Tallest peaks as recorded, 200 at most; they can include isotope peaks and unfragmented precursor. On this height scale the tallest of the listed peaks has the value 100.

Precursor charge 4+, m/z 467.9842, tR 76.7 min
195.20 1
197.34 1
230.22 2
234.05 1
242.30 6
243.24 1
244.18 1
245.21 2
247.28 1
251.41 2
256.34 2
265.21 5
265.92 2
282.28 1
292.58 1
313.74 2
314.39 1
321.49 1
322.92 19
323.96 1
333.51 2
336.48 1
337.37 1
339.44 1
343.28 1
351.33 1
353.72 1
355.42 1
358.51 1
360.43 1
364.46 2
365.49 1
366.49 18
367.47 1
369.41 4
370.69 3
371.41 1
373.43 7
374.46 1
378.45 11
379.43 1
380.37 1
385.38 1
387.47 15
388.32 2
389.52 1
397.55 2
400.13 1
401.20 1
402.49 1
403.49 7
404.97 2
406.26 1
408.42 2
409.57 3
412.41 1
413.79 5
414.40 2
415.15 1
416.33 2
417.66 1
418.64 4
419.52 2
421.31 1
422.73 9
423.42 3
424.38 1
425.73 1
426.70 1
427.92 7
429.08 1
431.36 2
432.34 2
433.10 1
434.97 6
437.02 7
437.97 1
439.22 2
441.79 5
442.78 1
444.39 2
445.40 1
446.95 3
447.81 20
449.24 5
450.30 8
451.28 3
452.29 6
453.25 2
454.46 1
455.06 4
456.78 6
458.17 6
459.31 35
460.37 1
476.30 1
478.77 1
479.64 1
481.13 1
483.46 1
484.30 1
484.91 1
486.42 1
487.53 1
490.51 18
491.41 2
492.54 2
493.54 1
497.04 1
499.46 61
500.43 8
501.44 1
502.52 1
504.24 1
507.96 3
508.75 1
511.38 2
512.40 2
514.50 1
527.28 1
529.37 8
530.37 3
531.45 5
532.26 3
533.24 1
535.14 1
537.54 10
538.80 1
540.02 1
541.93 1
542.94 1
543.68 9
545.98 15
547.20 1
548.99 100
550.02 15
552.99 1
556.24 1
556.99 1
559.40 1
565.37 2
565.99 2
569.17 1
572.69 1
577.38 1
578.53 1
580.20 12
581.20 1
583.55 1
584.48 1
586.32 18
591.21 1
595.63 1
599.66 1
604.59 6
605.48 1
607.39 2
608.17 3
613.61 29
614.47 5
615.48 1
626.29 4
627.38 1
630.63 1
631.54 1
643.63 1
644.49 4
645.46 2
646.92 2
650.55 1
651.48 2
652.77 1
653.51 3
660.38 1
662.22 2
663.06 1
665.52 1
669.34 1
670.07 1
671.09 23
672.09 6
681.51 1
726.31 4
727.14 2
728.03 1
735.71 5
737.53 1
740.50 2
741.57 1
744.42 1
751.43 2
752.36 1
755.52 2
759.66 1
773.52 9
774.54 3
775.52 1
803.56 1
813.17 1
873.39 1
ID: LKGTEDEVEKYS(+27.99)ESVK - 45%; or LKGTEDEVEKYSES(+27.99)VK - 35%; or anything else - 20%
These differ only in where the modification sits.
Organism: Homo sapiens
Identified fragments under the best match: 242.30 b2, 322.92 b6^2+, 366.49 y9^3+, 387.47 b7^2+, 447.81 y11^3+, 499.46 y8^2+, 529.37 b5, 530.37 b5 iso1, 548.99 y9^2+, 586.32 y15^3+, 613.61 y10^2+, 671.09 y11^2+, 773.52 b7, 774.54 b7 iso1

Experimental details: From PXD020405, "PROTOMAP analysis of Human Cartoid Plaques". Sample organism: Homo sapiens. The sample: material: carotid atherosclerotic plaque tissue; clinical group: carotid atherosclerosis; method: SDS-PAGE in-gel tryptic digest, label-free LC-MS/MS; fraction: gel band 14. Cleaved with trypsin. Ion dissociation was performed by CID. Expect fragment mass errors of up to 0.5 m/z.